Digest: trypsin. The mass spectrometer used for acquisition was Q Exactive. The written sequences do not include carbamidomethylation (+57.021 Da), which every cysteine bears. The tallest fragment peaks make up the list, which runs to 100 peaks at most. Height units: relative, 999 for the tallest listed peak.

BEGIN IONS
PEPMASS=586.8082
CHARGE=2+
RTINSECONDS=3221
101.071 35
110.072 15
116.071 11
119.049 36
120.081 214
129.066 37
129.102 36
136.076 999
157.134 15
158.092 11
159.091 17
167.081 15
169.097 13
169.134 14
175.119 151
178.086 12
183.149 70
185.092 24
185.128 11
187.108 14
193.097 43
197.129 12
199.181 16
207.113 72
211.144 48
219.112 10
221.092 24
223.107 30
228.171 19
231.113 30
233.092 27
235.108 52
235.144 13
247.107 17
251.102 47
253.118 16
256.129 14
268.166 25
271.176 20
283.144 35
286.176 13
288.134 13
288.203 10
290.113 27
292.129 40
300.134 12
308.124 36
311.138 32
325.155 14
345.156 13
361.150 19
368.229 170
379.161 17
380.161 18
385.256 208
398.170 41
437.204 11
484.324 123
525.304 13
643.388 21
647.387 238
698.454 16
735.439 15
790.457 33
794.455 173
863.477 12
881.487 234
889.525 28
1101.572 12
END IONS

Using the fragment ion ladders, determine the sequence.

The precursor appears at m/z 586.8082 with charge 2+; its neutral mass is 1171.602 Da.

The y ions, taken from the C-terminus, build up from water plus a proton (19.018):
y1 175.119: +156.101 = R
y2 288.203: +113.084 = L/I
y3 385.256: +97.053 = P
y4 484.324: +99.068 = V
y5 647.387: +163.063 = Y
y6 794.455: +147.068 = F
y7 881.487: +87.032 = S
y9 1101.572: +220.085 = a gap consistent with G + Y
Going from the last y ion to the whole peptide (MH+): 71.04 = A

b-ion ladder, read starting at the N-terminus, from a single proton (1.007):
b 129.066: +128.059 = a gap consistent with Q, or A + G
b 292.129: +163.063 = Y
b 379.161: +87.032 = S

Given the precursor mass, the b ion at 129.066 and the y ion at 1101.572 break bonds that are 57.02 apart: G

With a calculated mass of 1171.603 Da, AGYSFYVPIR is the matched peptide. Note that the steps do not separate L from I.

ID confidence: 0.99
Peak identities:
a2 101.071
immonium F 120.081
b2 129.066
immonium Y 136.076
y1-17 158.092
int. VP-28 169.134
y1 175.119
int. PI-28 183.149
int. GY-28 193.097
int. VP 197.129
int. SF-28 207.113
int. PI 211.144
int. GY 221.092
int. YS-28 223.107
int. YS-18 233.092
int. SF 235.108
int. YS 251.102
y2-17 271.176
int. FY-28 283.144
y2 288.203
int. GYS-18 290.113
b3 292.129
int. GYS 308.124
int. FY 311.138
b4-18 361.150
y3-17 368.229
b4 379.161
int. YSF-18 380.161
y3 385.256
int. YSF 398.170
y4 484.324
y5 647.387
y6 794.455
y7-18 863.477
y7 881.487
y9 1101.572